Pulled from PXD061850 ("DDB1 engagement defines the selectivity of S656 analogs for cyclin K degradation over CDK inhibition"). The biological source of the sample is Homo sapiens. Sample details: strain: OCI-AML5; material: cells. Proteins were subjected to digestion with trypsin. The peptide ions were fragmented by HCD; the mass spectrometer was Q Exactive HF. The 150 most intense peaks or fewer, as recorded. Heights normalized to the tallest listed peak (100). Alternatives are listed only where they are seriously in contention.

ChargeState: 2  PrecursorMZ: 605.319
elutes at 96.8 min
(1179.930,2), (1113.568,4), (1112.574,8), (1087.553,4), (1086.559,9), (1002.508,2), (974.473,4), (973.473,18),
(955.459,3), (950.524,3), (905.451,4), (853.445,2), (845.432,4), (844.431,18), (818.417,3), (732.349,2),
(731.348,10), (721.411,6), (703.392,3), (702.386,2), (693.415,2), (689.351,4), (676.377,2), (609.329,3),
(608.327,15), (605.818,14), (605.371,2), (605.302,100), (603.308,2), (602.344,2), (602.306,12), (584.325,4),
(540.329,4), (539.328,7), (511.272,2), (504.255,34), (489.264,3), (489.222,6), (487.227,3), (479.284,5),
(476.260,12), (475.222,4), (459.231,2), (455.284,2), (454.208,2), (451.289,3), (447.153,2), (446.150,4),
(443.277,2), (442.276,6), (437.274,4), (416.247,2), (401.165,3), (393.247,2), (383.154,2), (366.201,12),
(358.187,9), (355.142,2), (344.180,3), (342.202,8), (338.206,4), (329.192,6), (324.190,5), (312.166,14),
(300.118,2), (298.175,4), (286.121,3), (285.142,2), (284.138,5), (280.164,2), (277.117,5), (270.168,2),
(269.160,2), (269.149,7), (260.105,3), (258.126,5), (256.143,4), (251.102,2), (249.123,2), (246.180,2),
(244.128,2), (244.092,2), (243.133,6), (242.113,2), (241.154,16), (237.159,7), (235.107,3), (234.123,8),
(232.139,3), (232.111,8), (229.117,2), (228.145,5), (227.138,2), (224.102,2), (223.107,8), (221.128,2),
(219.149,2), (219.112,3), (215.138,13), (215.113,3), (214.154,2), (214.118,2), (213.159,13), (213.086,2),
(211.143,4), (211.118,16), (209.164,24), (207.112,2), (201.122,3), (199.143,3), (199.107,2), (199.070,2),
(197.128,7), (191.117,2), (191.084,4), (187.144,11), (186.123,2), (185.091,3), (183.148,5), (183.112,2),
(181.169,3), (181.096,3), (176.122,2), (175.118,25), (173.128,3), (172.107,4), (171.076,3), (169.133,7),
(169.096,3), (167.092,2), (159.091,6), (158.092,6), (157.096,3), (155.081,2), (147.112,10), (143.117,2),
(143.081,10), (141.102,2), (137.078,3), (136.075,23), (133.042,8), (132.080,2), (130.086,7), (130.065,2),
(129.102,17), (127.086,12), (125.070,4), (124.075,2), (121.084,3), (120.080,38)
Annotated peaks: [(175.12, "y1"), (232.14, "y2"), (329.19, "y3"), (489.22, "y4"), (602.31, "y5"), (731.35, "y6"), (844.43, "y7"), (973.47, "y8"), (1086.56, "y9"), (124.08, "b1"), (237.16, "b2"), (366.20, "b3"), (479.28, "b4"), (608.33, "b5"), (721.41, "b6"), (158.09, "y1-NH3"), (215.11, "y2-NH3"), (312.17, "y3-NH3"), (955.46, "y8-H2O"), (219.15, "b2-H2O"), (209.16, "a2"), (338.21, "a3"), (451.29, "a4"), (693.42, "a6"), (133.04, "imm. C(cam)"), (176.12, "y1 M+1"), (603.31, "y5 M+1"), (609.33, "b5 M+1"), (732.35, "y6 M+1"), (845.43, "y7 M+1"), (974.47, "y8 M+1"), (1087.55, "y9 M+1")]
Ranked matches:
#1 [Delta:H(2)C(2)]-PLELELC[Carbamidomethyl]PGR (confidence 85%)
#2 another sequence or form (confidence 15%)
Mods: an acetaldehyde adduct on the N-terminus and carbamidomethylation on C7
Calculated monoisotopic mass: 1208.6223 Da
Bonds covered: 9 of 9